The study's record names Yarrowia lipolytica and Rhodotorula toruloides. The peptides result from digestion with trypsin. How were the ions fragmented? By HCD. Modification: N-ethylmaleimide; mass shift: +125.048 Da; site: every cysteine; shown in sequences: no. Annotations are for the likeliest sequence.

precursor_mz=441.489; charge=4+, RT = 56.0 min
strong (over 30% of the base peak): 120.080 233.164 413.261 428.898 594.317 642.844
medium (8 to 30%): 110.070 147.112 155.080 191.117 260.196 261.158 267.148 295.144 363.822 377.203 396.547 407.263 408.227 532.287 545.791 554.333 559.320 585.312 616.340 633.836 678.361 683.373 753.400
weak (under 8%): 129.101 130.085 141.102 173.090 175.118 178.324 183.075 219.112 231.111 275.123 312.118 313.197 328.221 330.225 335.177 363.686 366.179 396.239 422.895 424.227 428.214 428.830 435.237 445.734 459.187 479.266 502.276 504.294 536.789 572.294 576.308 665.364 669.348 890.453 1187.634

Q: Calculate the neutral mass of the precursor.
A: It is 1761.927 Da, since (m/z − 1.00728) × 4 gives that value.

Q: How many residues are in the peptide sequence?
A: Number of residues: 16.

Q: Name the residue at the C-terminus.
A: Arginine, R.

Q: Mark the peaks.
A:
110.070 immonium H
120.080 immonium F
155.080 GP internal
175.118 y1
191.117 FA-CO internal
219.112 FA internal
233.164 a2
261.158 b2
267.148 FF-CO internal
275.123 HH internal
295.144 FF internal
366.179 FFA internal
377.203 y7++
396.547 y11+++
408.227 b3
428.898 y12+++
435.237 PSLH internal
445.734 y8++
479.266 b4
502.276 y9++
532.287 PPSLH internal
536.789 y10-H2O++
545.791 y10++
559.320 y5
572.294 PSLHH internal
585.312 y11-H2O++
594.317 y11++
616.340 y6
633.836 y12-H2O++
642.844 y12++
669.348 y13-H2O++
678.361 y13++
753.400 y7
890.453 y8
1187.634 y11

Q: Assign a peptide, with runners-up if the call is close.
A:
1. LFFAPPSLHHGPTVSR (99%)

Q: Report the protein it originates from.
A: Putative ferric reductase transmembrane component (FGENESH: predicted gene_6.304, A0A0K3CJY6, Rhodotorula toruloides), residues 369 to 384.

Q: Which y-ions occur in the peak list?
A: y1, y5, y6, y7, y8, y9, y10, y11, y12 and y13.